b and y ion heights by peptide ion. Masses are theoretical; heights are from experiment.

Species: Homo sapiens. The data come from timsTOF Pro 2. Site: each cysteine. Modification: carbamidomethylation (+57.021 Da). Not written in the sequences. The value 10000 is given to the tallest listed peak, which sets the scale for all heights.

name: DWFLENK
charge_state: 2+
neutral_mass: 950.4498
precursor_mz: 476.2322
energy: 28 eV
moz: [261.156,302.114,390.198,449.182,503.282,650.351,836.430]
intensity: [1230,2068,1727,969,2382,10000,288]
ion: ["y2","b2","y3","b3","y4","y5","y6"]

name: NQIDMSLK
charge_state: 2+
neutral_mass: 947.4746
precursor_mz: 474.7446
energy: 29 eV
moz: [243.109,260.197,347.229,356.193,478.269,593.296,706.380,834.439]
intensity: [5303,2122,8335,985,4546,10000,6289,4546]
ion: ["b2","y2","y3","b3","y4","y5","y6","y7"]

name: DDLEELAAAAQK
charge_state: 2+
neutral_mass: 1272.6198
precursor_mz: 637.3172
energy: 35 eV
moz: [231.061,275.171,344.145,346.208,417.246,473.188,488.283,559.320,602.230,672.404,715.314,786.352,801.446,857.389,930.489,1043.573]
intensity: [3884,4951,3979,6309,10000,5630,4465,6216,3496,6504,6216,3108,5435,4661,4758,3203]
ion: ["b2","y2","b3","y3","y4","b4","y5","y6","b5","y7","b6","b7","y8","b8","y9","y10"]

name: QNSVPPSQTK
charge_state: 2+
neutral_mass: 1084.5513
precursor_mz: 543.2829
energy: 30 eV
moz: [330.141,429.209,463.251,657.357,843.457]
intensity: [6841,3948,1578,10000,1710]
ion: ["b3","b4","y4","y6","y8"]

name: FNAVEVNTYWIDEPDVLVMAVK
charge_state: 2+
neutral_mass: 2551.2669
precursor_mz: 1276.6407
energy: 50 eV
moz: [246.181,262.119,317.218,333.156,432.224,448.259,547.327,561.267,660.335,660.411,759.480,774.378,874.507,875.426,971.559,1038.489,1100.602,1215.629,1224.568,1328.713,1337.652,1581.722]
intensity: [3489,10000,3372,7559,6045,8257,5815,9419,8955,2441,1279,2673,3372,9185,4651,7559,2673,5347,4651,5464,2673,1395]
ion: ["y2","b2","y3","b3","b4","y4","y5","b5","b6","y6","y7","b7","y8","b8","y9","b9","y10","y11","b10","y12","b11","b13"]

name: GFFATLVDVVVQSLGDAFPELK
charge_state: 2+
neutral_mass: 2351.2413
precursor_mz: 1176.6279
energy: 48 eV
moz: [486.292,633.361,637.334,704.398,736.403,819.425,876.446,950.498,1049.567,1076.562,1148.635,1276.694]
intensity: [10000,5781,4819,1445,3374,1326,4578,3132,1445,3132,3132,1205]
ion: ["y4","y5","b6","y6","b7","y7","y8","b9","b10","y10","b11","b12"]

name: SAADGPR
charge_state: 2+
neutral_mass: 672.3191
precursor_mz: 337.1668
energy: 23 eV
moz: [230.114,272.172,329.193,444.220,515.257,586.294]
intensity: [1097,2573,8735,4387,10000,3123]
ion: ["b3","y2","y3","y4","y5","y6"]